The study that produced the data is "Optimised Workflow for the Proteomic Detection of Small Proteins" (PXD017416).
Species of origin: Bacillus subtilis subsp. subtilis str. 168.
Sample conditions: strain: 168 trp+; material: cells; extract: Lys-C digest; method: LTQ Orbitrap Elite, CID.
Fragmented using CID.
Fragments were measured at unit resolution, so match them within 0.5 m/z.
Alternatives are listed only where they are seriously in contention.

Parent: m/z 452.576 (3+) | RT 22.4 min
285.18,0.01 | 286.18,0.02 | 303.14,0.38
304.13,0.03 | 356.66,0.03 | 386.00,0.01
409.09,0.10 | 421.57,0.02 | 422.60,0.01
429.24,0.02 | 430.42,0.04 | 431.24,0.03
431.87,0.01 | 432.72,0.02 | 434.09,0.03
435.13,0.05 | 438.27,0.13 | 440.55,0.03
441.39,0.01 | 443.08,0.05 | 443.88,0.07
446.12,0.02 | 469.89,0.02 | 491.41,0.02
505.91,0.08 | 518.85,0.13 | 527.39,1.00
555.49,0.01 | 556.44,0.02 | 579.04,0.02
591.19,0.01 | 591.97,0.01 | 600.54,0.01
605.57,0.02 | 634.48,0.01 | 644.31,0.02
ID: [+43.0058]-RSVIGRPEDQR
Conf.: favoured
Peak labels:
285.18,0.01 none | 286.18,0.02 none | 303.14,0.38 y2
304.13,0.03 none | 356.66,0.03 b6++ | 386.00,0.01 none
409.09,0.10 none | 421.57,0.02 none | 422.60,0.01 none
429.24,0.02 none | 430.42,0.04 none | 431.24,0.03 none
431.87,0.01 none | 432.72,0.02 none | 434.09,0.03 none
435.13,0.05 none | 438.27,0.13 none | 440.55,0.03 none
441.39,0.01 none | 443.08,0.05 none | 443.88,0.07 none
446.12,0.02 none | 469.89,0.02 b8++ | 491.41,0.02 none
505.91,0.08 none | 518.85,0.13 none | 527.39,1.00 b9++
555.49,0.01 none | 556.44,0.02 none | 579.04,0.02 none
591.19,0.01 none | 591.97,0.01 none | 600.54,0.01 none
605.57,0.02 none | 634.48,0.01 none | 644.31,0.02 y5